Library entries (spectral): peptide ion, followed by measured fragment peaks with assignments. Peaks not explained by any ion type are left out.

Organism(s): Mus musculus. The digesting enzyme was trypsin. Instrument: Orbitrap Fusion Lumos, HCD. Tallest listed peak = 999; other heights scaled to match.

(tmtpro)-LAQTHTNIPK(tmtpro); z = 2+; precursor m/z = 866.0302
m=305.214 h=320 intact tag
m=390.304 h=108 a(1)
m=418.299 h=341 b(1)
m=451.319 h=231 y(1)
m=489.336 h=169 b(2)
m=548.373 h=999 y(2)
m=589.401 h=53 a(3)
m=617.394 h=168 b(3)
m=718.442 h=152 b(4)
m=855.501 h=93 b(5)
m=876.548 h=70 y(5)
m=1013.610 h=93 y(6)
m=1052.579 h=75 b(7)-18
m=1070.589 h=228 b(7)
m=1183.672 h=160 b(8)
m=1184.680 h=209 b(8) isotope
ID confidence: probable

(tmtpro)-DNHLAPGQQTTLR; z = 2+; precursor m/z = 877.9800
m=175.119 h=349 y(1)
m=305.214 h=206 intact tag
m=420.241 h=548 b(1)
m=534.285 h=203 b(2)
m=643.350 h=344 a(3)
m=671.345 h=807 b(3)
m=756.435 h=240 a(4)
m=784.429 h=470 b(4)
m=837.442 h=190 b(5)-18
m=855.467 h=551 b(5)
m=869.471 h=237 parent-17^2
m=869.969 h=298 parent-17^2 isotope
m=900.492 h=967 y(8)
m=901.496 h=999 y(8) isotope
m=971.527 h=626 y(9)
m=972.528 h=696 y(9) isotope
m=1084.609 h=198 y(10)
m=1335.723 h=268 y(12)
m=1580.823 h=176 b(12)
ID confidence: confident

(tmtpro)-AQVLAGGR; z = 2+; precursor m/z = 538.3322
m=112.087 h=104 imm R-17
m=158.093 h=297 y(1)-17
m=175.119 h=449 y(1)
m=215.114 h=136 y(2)-17
m=272.136 h=279 y(3)-17
m=289.163 h=130 y(3)
m=305.215 h=145 intact tag
m=343.173 h=219 y(4)-17
m=348.257 h=116 a(1)
m=360.200 h=230 y(4)
m=376.252 h=335 b(1)
m=456.257 h=79 y(5)-17
m=473.284 h=205 y(5)
m=504.311 h=585 b(2)
m=529.328 h=149 parent-18^2
m=572.353 h=167 y(6)
m=575.386 h=131 a(3)
m=603.380 h=999 b(3)
m=683.387 h=71 y(7)-17
m=700.412 h=310 y(7)
m=716.465 h=544 b(4)
m=787.502 h=336 b(5)
m=844.526 h=147 b(6)
ID confidence: confident

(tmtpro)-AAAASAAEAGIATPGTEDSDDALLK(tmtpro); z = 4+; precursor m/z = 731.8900
m=171.113 h=49 internal-GI
m=173.092 h=51 internal-AT
m=201.087 h=139 internal-AE
m=272.124 h=74 internal-AAE
m=305.215 h=90 intact tag
m=385.172 h=89 internal-PGTE
m=447.290 h=54 b(2)
m=451.320 h=999 y(1)
m=500.199 h=120 internal-PGTED
m=518.327 h=139 b(3)
m=564.404 h=822 y(2)
m=589.363 h=205 b(4)
m=658.385 h=220 b(5)-18
m=676.394 h=188 b(5)
m=677.488 h=193 y(3)
m=729.422 h=110 b(6)-18
m=747.432 h=286 b(6)
m=748.524 h=103 y(4)
m=782.906 h=286 y(12)^2
m=818.470 h=182 b(7)
m=833.422 h=58 y(13)^2
m=947.511 h=137 b(8)
m=1018.548 h=87 b(9)
m=1065.611 h=56 y(7)
m=1075.571 h=218 b(10)
m=1180.636 h=50 y(8)
m=1188.655 h=71 b(11)
ID confidence: confident

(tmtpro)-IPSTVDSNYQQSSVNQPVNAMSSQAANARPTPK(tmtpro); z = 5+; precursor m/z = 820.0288
m=101.071 h=61 imm Q
m=136.076 h=170 imm Y
m=169.134 h=117 internal-PV-28
m=197.128 h=51 internal-PV
m=214.119 h=45 internal-VN
m=215.102 h=46 internal-VD
m=243.109 h=90 internal-NQ
m=257.125 h=48 internal-QQ
m=292.129 h=66 internal-YQ
m=305.215 h=105 intact tag
m=311.171 h=111 internal-PVN
m=382.209 h=111 internal-PVNA
m=390.304 h=169 a(1)
m=418.299 h=999 b(1)
m=451.321 h=76 y(1)
m=500.236 h=92 internal-PSTVD
m=548.373 h=124 y(2)
m=579.852 h=73 y(8)^2
m=584.374 h=56 b(3)-18
m=602.385 h=117 b(3)
m=615.369 h=105 y(9)^2
m=679.401 h=80 y(10)^2
m=685.421 h=178 b(4)-18
m=703.431 h=263 b(4)
m=722.914 h=114 y(11)^2
m=746.475 h=103 y(4)
m=766.430 h=280 y(12)^2
m=802.502 h=162 b(5)
m=831.951 h=222 y(13)^2
m=867.469 h=91 y(14)^2
m=867.974 h=125 y(14)^2 isotope
m=915.983 h=42 y(15)-17^2
m=917.527 h=130 b(6)
m=924.493 h=236 y(15)^2
m=924.991 h=336 y(15)^2 isotope
m=1004.557 h=76 b(7)
m=1014.046 h=48 y(17)-17^2
m=1022.555 h=168 y(17)^2
m=1023.053 h=258 y(17)^2 isotope
m=1118.609 h=134 b(8)
m=1158.694 h=41 y(8)
m=1281.663 h=67 b(9)
m=1688.841 h=40 y(29)-17^2
ID confidence: confident